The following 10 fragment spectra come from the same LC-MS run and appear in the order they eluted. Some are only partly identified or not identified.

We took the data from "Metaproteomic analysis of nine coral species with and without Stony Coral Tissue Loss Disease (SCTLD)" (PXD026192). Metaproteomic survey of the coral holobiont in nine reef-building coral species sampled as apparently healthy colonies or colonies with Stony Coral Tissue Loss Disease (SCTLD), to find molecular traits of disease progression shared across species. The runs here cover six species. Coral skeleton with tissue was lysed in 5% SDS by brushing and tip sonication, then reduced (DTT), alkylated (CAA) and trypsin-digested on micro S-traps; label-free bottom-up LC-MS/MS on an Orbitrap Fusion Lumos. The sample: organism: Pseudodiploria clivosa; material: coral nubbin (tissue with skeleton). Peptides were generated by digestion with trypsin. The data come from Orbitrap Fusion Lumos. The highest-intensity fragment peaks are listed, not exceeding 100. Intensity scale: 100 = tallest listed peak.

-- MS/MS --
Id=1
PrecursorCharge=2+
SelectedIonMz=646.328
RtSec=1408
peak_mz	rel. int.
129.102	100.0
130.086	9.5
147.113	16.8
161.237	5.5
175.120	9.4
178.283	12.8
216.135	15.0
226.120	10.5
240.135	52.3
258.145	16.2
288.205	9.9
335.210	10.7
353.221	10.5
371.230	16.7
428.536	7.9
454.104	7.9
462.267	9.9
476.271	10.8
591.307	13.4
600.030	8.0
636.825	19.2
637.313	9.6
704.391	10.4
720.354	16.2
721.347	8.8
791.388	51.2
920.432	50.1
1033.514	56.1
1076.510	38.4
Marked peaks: 175.12 = y1; 240.14 = b2-H2O; 258.15 = b2; 353.22 = b3-H2O; 371.23 = b3; 462.27 = y4; 591.31 = y5; 636.83 = p-H2O^2+; 637.31 = p-NH3^2+; 720.35 = y6; 791.39 = y7; 920.43 = y8; 1033.51 = y9
Suggested sequence: EKLEAEEVSTR picked at isotope +1 (confidence 90%)

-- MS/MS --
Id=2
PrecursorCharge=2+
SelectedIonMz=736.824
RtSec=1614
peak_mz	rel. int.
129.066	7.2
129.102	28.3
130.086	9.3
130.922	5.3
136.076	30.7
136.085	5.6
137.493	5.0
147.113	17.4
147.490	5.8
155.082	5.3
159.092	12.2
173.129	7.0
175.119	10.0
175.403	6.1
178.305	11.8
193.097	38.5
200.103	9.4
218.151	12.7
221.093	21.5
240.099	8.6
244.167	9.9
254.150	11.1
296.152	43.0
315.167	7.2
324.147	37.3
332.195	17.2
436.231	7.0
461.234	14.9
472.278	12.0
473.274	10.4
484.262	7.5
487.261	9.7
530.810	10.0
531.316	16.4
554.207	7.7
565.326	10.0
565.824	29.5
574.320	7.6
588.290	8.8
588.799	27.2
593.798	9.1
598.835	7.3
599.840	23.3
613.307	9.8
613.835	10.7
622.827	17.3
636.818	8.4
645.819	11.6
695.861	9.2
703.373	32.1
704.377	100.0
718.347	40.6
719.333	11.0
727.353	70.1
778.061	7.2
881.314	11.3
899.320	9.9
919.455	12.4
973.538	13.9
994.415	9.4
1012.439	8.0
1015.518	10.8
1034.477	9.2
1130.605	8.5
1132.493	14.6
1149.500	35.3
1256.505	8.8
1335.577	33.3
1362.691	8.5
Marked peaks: 129.10 = y1-H2O; 130.09 = y1-NH3; 147.11 = y1; 159.09 = imm(W); 218.15 = y2; 296.15 = a2; 315.17 = y3-NH3; 324.15 = b2; 332.20 = y3; 554.21 = b4; 574.32 = y5; 881.31 = b8-H2O; 899.32 = b8; 919.46 = y9; 1034.48 = y10; 1132.49 = y11-NH3; 1149.50 = y11; 1335.58 = y12
Suggested sequence: HWDDGSNSVE(me)NAK (confidence 55%) / something else (confidence 45%)

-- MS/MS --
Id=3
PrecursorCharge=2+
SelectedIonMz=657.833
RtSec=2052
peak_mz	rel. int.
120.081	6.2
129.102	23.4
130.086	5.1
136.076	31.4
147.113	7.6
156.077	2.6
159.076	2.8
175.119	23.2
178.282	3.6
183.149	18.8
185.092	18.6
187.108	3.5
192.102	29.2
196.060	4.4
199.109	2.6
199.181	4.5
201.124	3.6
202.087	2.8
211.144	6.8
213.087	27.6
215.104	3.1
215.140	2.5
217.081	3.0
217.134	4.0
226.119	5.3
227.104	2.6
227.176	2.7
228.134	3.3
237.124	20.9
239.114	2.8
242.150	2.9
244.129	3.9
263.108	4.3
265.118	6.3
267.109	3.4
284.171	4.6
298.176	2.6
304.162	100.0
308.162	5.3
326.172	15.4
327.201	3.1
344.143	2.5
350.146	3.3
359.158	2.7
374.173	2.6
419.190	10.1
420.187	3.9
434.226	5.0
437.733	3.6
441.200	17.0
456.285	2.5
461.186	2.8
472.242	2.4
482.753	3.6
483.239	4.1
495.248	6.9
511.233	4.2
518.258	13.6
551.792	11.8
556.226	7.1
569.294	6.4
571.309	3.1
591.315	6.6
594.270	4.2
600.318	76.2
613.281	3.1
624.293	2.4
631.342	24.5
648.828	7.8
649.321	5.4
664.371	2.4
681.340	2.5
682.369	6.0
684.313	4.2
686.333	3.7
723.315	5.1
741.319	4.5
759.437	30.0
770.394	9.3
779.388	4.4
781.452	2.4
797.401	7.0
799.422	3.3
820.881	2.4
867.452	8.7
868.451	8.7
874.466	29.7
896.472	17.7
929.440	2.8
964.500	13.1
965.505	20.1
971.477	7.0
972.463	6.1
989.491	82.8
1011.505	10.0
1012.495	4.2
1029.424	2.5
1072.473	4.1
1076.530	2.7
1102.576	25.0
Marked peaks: 175.12 = y1; 183.15 = internal-PL-CO; 185.09 = a2; 187.11 = internal-VN(deam)-CO; 211.14 = internal-PL; 213.09 = b2; 215.10 = internal-VN(deam); 244.13 = internal-DK; 298.18 = a3; 304.16 = y2; 308.16 = b3-H2O; 326.17 = b3; 344.14 = internal-LN(deam)D; 359.16 = internal-N(deam)DK; 419.19 = y3; 437.73 = y7^2+; 441.20 = b4; 456.29 = internal-DKLV; 472.24 = internal-LN(deam)DK; 495.25 = y8^2+; 518.26 = y4; 551.79 = y9^2+; 556.23 = b5; 569.29 = internal-PLN(deam)DK; 591.32 = y10-H2O^2+; 600.32 = y10^2+; 631.34 = y5; 648.83 = p-H2O^2+; 649.32 = p-NH3^2+; 759.44 = y6; 779.39 = b7-H2O; 797.40 = b7; 874.47 = y7; 896.47 = b8; 971.48 = y8-H2O; 972.46 = y8-NH3; 989.49 = y8; 1011.51 = b9; 1102.58 = y9
Suggested sequence: DPLN(deam)DKLVN(deam)ER (confidence 99%)

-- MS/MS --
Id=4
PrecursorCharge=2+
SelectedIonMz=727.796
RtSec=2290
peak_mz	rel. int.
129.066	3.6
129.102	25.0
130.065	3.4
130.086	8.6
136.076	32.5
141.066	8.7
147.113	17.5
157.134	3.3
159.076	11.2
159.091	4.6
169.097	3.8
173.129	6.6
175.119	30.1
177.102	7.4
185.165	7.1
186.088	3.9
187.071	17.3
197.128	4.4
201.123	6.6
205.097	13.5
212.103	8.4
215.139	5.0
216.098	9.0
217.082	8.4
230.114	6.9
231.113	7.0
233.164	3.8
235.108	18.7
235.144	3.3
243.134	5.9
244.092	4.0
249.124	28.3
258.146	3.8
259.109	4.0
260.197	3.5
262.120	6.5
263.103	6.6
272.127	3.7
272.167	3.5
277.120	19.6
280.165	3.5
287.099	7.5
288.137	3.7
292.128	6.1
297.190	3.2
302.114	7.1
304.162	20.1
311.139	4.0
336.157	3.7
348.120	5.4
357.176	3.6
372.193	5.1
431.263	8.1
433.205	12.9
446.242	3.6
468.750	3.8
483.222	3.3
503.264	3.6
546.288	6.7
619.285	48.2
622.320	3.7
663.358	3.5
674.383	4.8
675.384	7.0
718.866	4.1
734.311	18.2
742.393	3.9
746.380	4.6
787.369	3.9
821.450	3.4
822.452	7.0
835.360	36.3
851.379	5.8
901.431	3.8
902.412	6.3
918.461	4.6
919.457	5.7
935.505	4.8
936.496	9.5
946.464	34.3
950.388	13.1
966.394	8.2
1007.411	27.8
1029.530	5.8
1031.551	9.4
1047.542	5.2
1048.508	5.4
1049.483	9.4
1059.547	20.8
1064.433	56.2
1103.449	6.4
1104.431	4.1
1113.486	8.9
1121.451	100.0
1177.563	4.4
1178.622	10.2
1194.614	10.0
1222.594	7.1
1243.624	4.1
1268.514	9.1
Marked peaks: 159.08 = a2; 159.09 = imm(W); 175.12 = y1; 187.07 = b2; 262.12 = internal-FGG; 287.10 = internal-GGGN(deam); 304.16 = y2; 433.21 = y3; 619.29 = y4; 734.31 = y5; 835.36 = y6; 950.39 = y7; 1007.41 = y8; 1064.43 = y9; 1103.45 = y10-H2O; 1104.43 = y10-NH3; 1121.45 = y10; 1268.51 = y11
Suggested sequence: AN(deam)FGGGN(deam)TDWEER (confidence 98%)

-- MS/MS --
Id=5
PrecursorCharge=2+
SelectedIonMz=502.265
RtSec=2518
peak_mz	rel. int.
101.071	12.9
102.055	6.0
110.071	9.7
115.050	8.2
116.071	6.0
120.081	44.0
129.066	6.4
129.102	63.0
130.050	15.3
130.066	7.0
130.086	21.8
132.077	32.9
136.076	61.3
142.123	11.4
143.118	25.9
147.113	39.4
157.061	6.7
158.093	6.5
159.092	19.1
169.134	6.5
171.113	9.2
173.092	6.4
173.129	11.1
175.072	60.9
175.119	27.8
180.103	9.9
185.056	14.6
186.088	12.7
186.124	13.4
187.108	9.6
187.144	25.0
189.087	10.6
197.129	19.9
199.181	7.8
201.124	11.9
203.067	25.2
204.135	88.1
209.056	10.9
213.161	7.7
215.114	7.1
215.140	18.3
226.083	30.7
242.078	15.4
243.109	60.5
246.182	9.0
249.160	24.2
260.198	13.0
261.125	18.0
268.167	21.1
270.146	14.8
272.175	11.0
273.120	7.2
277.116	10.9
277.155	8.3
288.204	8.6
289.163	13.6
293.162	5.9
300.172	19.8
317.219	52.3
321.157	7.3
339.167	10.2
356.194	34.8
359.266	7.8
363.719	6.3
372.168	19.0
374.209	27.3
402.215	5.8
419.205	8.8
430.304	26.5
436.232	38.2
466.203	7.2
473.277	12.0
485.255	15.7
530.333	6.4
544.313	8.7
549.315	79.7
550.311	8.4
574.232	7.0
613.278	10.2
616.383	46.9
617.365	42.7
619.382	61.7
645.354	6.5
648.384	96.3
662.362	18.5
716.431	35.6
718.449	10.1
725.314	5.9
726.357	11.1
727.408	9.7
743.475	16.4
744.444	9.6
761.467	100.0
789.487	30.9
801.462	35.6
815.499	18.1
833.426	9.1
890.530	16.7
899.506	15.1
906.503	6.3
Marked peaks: 101.07 = imm(Q); 129.10 = y1-H2O; 130.09 = y1-NH3; 147.11 = y1; 159.09 = imm(W); 175.07 = a2; 185.06 = b2-H2O; 186.12 = y2-H2O; 187.11 = y2-NH3; 203.07 = b2; 204.14 = y2; 242.08 = b3-H2O; 273.12 = internal-SGQ; 317.22 = y3; 372.17 = internal-GQW; 430.30 = y4; 485.26 = internal-GQWL; 574.23 = b5; 616.38 = y5; 744.44 = y6; 801.46 = y7
Suggested sequence: N(deam)SGQWLIGK (confidence 98%)

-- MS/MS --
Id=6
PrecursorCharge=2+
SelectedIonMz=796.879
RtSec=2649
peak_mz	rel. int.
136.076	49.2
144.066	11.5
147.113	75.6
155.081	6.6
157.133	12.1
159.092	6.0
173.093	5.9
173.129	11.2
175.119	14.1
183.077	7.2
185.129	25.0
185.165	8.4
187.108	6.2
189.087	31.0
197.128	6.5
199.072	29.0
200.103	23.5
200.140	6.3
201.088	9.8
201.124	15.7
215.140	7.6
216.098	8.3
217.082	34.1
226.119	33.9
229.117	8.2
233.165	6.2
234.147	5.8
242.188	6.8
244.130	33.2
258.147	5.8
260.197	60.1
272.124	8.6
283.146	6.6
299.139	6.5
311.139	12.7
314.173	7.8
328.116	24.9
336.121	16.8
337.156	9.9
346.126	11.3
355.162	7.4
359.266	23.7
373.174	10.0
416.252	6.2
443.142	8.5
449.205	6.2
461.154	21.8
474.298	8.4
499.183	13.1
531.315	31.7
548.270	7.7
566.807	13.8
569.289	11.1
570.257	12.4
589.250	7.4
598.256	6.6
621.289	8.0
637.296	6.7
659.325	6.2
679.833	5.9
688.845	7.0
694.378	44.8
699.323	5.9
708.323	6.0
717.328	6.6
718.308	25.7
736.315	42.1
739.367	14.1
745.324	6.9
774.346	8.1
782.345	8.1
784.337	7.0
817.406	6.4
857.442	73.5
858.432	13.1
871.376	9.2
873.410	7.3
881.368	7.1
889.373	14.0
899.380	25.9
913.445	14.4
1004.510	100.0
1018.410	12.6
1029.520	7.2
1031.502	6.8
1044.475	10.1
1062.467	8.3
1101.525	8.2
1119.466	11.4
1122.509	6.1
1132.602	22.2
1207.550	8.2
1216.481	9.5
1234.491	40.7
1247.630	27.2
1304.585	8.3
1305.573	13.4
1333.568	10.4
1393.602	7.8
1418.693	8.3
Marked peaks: 136.08 = imm(Y); 147.11 = y1; 189.09 = a2; 199.07 = b2-H2O; 217.08 = b2; 242.19 = y2-H2O; 244.13 = internal-DK; 260.20 = y2; 272.12 = internal-GDV; 283.15 = internal-FY-CO; 311.14 = internal-FY; 328.12 = b3-H2O; 336.12 = internal-YGD; 346.13 = b3; 355.16 = internal-EDK-H2O; 359.27 = y3; 373.17 = internal-EDK; 443.14 = b4-H2O; 461.15 = b4; 474.30 = y4; 499.18 = internal-YYGD; 531.32 = y5; 566.81 = y9^2+; 589.25 = b5; 679.83 = y11-H2O^2+; 688.85 = y11^2+; 694.38 = y6; 708.32 = a6; 718.31 = b6-H2O; 736.32 = b6; 739.37 = y12^2+; 857.44 = y7; 881.37 = b7-H2O; 899.38 = b7; 1004.51 = y8; 1119.47 = b9; 1132.60 = y9; 1216.48 = b10-H2O; 1234.49 = b10; 1247.63 = y10; 1305.57 = a11; 1333.57 = b11
Suggested sequence: N(deam)TEDKFYYGDVLK (confidence 99%)

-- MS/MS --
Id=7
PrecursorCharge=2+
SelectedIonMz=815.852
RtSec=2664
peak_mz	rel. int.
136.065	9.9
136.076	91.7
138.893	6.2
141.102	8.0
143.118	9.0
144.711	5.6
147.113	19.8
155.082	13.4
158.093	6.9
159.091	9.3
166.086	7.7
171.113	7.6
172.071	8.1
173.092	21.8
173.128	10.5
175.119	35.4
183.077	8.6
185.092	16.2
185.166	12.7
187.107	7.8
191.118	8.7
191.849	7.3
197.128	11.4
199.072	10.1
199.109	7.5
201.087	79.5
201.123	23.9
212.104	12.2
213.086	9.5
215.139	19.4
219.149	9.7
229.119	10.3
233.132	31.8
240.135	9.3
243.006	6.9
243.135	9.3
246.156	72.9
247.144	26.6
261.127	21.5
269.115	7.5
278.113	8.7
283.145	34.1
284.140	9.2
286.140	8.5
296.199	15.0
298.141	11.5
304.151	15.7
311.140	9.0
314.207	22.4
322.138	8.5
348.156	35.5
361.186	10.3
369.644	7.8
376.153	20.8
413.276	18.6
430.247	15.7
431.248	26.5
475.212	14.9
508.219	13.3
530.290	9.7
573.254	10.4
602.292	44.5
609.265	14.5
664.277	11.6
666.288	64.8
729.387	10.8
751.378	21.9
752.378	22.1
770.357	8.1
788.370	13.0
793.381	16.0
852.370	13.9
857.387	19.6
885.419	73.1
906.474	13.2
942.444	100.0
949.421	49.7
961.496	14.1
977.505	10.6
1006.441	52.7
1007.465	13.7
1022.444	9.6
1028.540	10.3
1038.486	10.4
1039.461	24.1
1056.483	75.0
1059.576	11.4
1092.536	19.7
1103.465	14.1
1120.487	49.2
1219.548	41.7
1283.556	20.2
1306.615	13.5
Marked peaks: 136.08 = imm(Y); 158.09 = y1-NH3; 159.09 = imm(W); 173.09 = a2; 175.12 = y1; 183.08 = b2-H2O; 201.09 = b2; 246.16 = y2; 348.16 = b3; 361.19 = y3; 475.21 = y8^2+; 508.22 = y4; 602.29 = y6-CH4SO; 609.27 = y5; 664.28 = b6-H2O; 666.29 = y6; 788.37 = y7-CH4SO; 852.37 = y7; 885.42 = y8-CH4SO; 942.44 = y9-CH4SO; 949.42 = y8; 1006.44 = y9; 1022.44 = b9; 1056.48 = y10-CH4SO; 1103.47 = y10-NH3; 1120.49 = y10; 1219.55 = y11-CH4SO; 1283.56 = y11
Suggested sequence: EAFYNGPWGTM(ox)N(deam)AR (confidence 99%)

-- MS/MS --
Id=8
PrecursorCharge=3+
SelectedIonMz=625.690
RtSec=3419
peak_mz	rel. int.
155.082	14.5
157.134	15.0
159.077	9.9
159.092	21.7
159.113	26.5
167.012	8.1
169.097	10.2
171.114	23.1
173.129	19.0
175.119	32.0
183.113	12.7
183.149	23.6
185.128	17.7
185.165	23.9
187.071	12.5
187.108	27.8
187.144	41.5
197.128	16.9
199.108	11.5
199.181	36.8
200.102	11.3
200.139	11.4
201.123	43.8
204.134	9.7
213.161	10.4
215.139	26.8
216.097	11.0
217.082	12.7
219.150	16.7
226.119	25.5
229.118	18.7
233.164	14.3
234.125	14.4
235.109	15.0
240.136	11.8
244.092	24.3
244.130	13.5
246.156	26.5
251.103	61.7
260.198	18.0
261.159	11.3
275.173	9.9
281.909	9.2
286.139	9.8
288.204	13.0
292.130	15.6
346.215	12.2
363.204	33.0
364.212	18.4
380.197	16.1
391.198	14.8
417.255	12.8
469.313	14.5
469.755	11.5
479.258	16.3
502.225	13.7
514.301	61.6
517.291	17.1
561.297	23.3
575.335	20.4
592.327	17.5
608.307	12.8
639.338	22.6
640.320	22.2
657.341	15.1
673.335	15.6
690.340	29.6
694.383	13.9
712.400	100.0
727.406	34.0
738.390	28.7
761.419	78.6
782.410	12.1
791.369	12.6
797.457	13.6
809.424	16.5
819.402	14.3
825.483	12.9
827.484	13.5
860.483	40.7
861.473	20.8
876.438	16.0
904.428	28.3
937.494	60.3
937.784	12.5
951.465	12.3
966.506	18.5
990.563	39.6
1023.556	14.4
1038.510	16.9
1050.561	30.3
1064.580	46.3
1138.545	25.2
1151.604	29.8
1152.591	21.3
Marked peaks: 275.17 = y2; 346.22 = y3; 514.30 = y5; 694.38 = y7-H2O; 712.40 = y7; 738.39 = b7; 809.42 = b8; 825.48 = y8; 937.49 = b9; 1050.56 = b10
Suggested sequence: YHGPAIVAQLIPTPAAQK (confidence 85%) / something else (confidence 15%)

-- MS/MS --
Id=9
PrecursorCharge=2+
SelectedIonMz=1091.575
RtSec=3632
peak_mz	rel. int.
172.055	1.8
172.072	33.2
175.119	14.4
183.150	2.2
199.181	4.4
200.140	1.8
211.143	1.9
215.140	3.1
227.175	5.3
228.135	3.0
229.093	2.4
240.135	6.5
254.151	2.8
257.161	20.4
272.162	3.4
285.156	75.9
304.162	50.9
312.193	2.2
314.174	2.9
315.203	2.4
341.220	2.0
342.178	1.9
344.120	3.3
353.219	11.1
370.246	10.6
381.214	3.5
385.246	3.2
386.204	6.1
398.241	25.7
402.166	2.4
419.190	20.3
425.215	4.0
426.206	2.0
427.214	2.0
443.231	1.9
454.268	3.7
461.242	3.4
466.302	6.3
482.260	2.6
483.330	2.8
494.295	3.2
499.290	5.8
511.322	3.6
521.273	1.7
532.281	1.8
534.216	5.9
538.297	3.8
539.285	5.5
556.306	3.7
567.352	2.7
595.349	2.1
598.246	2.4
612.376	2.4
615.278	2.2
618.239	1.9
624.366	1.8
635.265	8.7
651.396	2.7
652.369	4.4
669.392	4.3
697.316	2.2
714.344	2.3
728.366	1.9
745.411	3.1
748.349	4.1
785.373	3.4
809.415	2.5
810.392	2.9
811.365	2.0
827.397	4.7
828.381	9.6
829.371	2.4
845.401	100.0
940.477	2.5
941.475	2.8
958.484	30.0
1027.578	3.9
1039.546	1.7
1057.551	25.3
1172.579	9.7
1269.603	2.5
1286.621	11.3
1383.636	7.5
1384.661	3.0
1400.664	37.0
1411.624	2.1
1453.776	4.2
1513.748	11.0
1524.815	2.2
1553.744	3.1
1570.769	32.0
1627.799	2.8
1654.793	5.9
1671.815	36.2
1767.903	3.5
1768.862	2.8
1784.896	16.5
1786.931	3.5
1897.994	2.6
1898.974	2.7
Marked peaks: 172.07 = b2; 175.12 = y1; 254.15 = internal-ITG-H2O; 257.16 = a3; 272.16 = internal-ITG; 285.16 = b3; 341.22 = internal-NLI; 370.25 = a4; 381.21 = b4-NH3; 385.25 = internal-LITG; 398.24 = b4; 482.26 = b5-NH3; 499.29 = b5; 538.30 = b6-H2O; 539.29 = b6-NH3; 556.31 = b6; 652.37 = b7-NH3; 669.39 = b7; 748.35 = y14-H2O^2+; 940.48 = y18-H2O^2+; 1513.75 = y14; 1784.90 = y17; 1897.99 = y18
Suggested sequence: GNLITGLAAGAQVYKM(ox)SMANR (confidence 20%) / GNLITGLAAGAQVYKMSM(ox)ANR (confidence 15%) / something else (confidence 65%)
The fragments leave the site open.

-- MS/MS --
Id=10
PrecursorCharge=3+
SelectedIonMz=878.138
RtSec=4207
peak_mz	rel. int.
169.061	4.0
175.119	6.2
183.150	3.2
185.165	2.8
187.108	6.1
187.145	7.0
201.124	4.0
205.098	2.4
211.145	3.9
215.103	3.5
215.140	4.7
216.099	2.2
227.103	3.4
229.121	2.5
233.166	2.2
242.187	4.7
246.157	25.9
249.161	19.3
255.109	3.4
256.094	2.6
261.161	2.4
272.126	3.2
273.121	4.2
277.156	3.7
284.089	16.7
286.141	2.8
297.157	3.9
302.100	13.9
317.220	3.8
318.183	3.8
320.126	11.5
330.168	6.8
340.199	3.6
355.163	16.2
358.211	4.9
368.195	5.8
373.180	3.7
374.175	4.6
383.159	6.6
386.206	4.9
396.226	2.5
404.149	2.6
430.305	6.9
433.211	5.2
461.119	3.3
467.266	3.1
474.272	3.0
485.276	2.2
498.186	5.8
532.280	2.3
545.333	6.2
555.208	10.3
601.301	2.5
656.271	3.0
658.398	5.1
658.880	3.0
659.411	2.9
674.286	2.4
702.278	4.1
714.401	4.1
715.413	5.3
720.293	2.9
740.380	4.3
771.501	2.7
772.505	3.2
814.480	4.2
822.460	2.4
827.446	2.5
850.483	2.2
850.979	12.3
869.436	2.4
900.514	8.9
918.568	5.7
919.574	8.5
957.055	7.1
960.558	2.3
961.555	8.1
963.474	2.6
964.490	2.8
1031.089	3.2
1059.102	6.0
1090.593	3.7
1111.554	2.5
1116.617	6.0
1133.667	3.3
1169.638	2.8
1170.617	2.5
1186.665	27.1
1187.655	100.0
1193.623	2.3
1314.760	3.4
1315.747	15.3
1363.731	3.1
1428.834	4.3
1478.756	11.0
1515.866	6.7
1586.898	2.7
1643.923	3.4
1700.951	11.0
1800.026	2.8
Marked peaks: 175.12 = y1; 229.12 = y4-NH3^2+; 246.16 = y2; 474.27 = y4; 658.40 = y6; 1116.62 = y10; 1169.64 = y11-H2O; 1170.62 = y11-NH3; 1187.66 = y11; 1193.62 = b21^2+; 1315.75 = y12; 1428.83 = y13
Suggested sequence: DTKHHEEVNLLKADMLVALQ(deam)VAR picked at isotope +1 (confidence 75%) / something else (confidence 25%)